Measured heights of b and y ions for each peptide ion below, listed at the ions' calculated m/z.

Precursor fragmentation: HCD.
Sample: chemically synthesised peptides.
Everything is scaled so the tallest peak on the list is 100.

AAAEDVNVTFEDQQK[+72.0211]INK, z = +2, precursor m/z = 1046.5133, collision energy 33
143.081 45 b2; 147.113 85 y1; 214.119 32 b3; 261.156 66 y2; 374.240 52 y3; 458.188 57 b5
1221.611 69 y9; 1322.659 100 y10; 1421.727 37 y11

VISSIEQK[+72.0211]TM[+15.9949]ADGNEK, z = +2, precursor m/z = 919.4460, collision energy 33
147.113 29 y1; 213.160 77 b2; 300.192 26 b3; 447.220 50 y4; 479.266 27 b8^2; 562.247 100 y5
633.284 50 y6; 780.319 33 y7; 881.367 47 y8; 1081.483 24 y9; 1209.542 23 y10; 1338.584 69 y11

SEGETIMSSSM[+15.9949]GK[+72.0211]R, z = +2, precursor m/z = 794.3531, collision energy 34
175.119 100 y1; 217.082 12 b2; 274.103 13 b3; 375.235 25 y2; 753.356 16 y6; 840.388 21 y7
971.428 46 y8; 1185.560 25 y10

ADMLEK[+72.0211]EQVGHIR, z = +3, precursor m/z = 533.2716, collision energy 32
175.119 100 y1; 187.071 58 b2; 213.135 4 y3^2; 241.645 7 y4^2; 288.203 54 y2; 318.112 29 b3
425.262 19 y3; 482.283 92 y4; 519.788 39 y8^2; 581.352 49 y5; 584.309 92 y9^2; 587.276 1 b10^2
640.852 54 y10^2; 709.410 51 y6; 712.348 1 b12^2; 763.885 4 y12^2; 838.453 59 y7; 1038.569 42 y8
1167.612 21 y9; 1280.696 8 y10

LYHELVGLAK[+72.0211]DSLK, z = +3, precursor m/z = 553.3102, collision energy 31
147.113 100 y1; 260.197 5 y2; 277.155 1 b2; 331.690 3 y5^2; 347.229 5 y3; 367.208 19 y6^2
414.214 17 b3; 423.750 15 y7^2; 452.261 4 y8^2; 462.256 9 y4; 543.256 19 b4; 558.337 1 y10^2
656.340 10 b5; 656.351 10 b11^2; 662.372 18 y5; 691.388 3 y12^2; 733.409 46 y6; 755.409 13 b6
756.409 1 b13^2; 812.430 22 b7; 846.493 7 y7; 903.515 18 y8; 925.514 4 b8; 996.551 1 b9
1311.694 1 b11

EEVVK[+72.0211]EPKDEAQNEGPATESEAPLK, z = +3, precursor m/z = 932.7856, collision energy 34
147.113 18 y1; 259.092 41 b2; 357.250 50 y3; 358.161 42 b3; 428.287 41 y4; 773.404 24 y7
849.397 21 b14^2; 893.411 56 y17^2; 945.489 34 y9; 1042.542 32 y10; 1099.563 100 y11; 1342.649 32 y13

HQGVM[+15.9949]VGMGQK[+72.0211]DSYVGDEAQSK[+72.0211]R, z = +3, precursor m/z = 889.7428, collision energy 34
175.119 24 y1; 266.125 9 b2; 375.235 4 y2; 422.215 11 b4; 462.267 18 y3; 521.234 2 b10^2
531.265 2 y9^2; 569.250 11 b5; 590.326 12 y4; 621.292 9 b11^2; 656.312 2 y11^2; 661.363 23 y5
668.318 12 b6; 713.826 3 y12^2; 722.321 2 b13^2; 725.340 7 b7; 790.405 25 y6; 856.380 16 b8
905.432 16 y7; 906.424 7 y15^2; 913.402 7 b9; 962.454 100 y8; 1041.460 17 b10; 1061.522 45 y9
1224.585 12 y10; 1241.577 4 b11; 1311.618 12 y11; 1356.604 2 b12; 1426.645 11 y12; 1443.635 3 b13
1626.761 2 y13

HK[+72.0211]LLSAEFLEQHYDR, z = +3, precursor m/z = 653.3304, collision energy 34
175.119 71 y1; 290.146 19 y2; 295.638 14 y4^2; 326.195 4 b5^2; 338.182 80 b2; 424.188 3 y6^2
426.235 6 b7^2; 451.266 23 b3; 453.209 39 y3; 480.730 12 y7^2; 499.769 4 b8^2; 554.265 13 y8^2
564.350 23 b4; 590.268 59 y4; 618.786 4 y9^2; 651.382 14 b5; 654.304 26 y10^2; 697.820 11 y11^2
718.327 49 y5; 722.420 30 b6; 754.362 6 y12^2; 810.904 7 y13^2; 847.369 100 y6; 851.462 84 b7
960.453 56 y7; 998.531 47 b8; 1107.522 36 y8; 1111.615 6 b9; 1236.564 15 y9; 1240.657 7 b10
1307.601 12 y10; 1394.634 23 y11; 1507.718 7 y12; 1620.802 2 y13

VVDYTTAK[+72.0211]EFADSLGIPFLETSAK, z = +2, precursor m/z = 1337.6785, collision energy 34
147.113 4 y1; 305.182 5 y3; 314.171 14 b3; 406.230 18 y4; 477.234 5 b4; 535.272 14 y5
648.356 13 y6; 892.477 100 y8; 1005.562 4 y9; 1062.583 16 y10; 1175.667 8 y11; 1262.699 7 y12
1377.726 7 y13; 1595.832 6 y15

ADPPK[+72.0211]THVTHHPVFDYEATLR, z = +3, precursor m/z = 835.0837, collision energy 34
175.119 13 y1; 187.071 4 b2; 284.124 3 b3; 288.203 3 y2; 460.288 6 y4; 557.282 4 y9^2
605.809 37 y10^2; 674.338 9 y11^2; 752.394 2 y6; 793.392 4 y13^2; 842.926 4 y14^2; 911.455 3 y15^2
961.979 9 y16^2; 1062.037 5 y17^2; 1110.563 19 y18^2; 1113.557 8 y9; 1159.090 6 y19^2; 1210.610 100 y10
1347.669 9 y11; 1484.728 2 y12

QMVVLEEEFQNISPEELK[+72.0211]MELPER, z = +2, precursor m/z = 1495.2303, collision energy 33
175.119 74 y1; 359.175 69 b3; 401.214 100 y3; 1442.720 54 y11; 1529.752 83 y12